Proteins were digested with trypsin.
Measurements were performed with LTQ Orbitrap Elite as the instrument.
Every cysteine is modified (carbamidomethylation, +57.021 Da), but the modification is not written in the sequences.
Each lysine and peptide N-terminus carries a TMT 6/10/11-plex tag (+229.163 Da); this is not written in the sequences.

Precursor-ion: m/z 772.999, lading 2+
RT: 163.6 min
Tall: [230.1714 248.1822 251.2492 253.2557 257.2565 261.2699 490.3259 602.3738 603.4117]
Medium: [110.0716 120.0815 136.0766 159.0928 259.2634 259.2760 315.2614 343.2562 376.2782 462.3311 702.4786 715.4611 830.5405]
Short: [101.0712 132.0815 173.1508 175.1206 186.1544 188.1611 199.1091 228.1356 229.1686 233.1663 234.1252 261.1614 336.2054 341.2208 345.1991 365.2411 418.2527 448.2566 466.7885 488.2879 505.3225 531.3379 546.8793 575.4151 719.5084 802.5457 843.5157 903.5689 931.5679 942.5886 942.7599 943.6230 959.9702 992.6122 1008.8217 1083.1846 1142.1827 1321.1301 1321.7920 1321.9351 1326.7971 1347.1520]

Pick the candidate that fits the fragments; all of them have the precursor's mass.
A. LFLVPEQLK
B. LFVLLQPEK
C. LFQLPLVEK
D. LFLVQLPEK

The answer is D, LFLVQLPEK. Matched ions (b and y): 7 for A, 8 for B, 4 for C and 12 for D.

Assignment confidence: very high, 99%
Assignments: 101.0712 (imm Q), 120.0815 (imm F), 230.1714 (cleaved tag), 315.2614 (a1), 341.2208 (int. LVQ), 343.2562 (b1), 376.2782 (y1), 462.3311 (a2), 488.2879 (int. FLVQ), 490.3259 (b2), 505.3225 (y2), 575.4151 (a3), 602.3738 (y3), 603.4117 (b3), 702.4786 (b4), 715.4611 (y4), 802.5457 (a5), 830.5405 (b5), 843.5157 (y5), 942.5886 (y6), 943.6230 (b6)